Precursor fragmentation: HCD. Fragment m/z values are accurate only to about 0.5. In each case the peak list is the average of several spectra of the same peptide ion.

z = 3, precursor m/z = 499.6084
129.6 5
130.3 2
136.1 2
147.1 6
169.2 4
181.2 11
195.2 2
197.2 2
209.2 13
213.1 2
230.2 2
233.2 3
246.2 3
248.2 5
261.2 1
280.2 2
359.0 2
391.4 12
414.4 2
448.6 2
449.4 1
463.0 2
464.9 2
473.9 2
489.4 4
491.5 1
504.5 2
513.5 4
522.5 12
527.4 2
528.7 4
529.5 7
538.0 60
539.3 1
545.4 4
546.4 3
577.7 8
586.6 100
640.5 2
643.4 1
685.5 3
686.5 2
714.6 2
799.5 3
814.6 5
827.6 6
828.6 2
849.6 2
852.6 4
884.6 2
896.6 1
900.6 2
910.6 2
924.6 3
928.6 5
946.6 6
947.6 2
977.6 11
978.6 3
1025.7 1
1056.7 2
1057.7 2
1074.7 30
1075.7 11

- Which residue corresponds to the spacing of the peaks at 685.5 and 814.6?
  Taking the difference yields 129.1, in agreement with glutamate (E), residue mass 129.0.

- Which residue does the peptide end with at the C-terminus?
  The residue is lysine (K).

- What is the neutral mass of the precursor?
  1495.803 Da [(m/z − 1.00728) × 3].

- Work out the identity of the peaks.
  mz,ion
136.1,Y immonium
147.1,y1
181.2,y3^2+
209.2,b2-H2O
248.2,y2
391.4,y10^3+
489.4,y8^2+
529.5,y5
538.0,y9^2+
586.6,y10^2+
685.5,y6
814.6,y7
977.6,y8
978.6,y8 iso1
1074.7,y9
1075.7,y9 iso1

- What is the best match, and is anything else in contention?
  EPVPPYERPALTK
Confidence in the match: firm, 99%
Could also be: none in contention

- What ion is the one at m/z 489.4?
  What appears at m/z 489.4 is y8^2+, namely the last 8 residues (YERPALTK), charge 2+.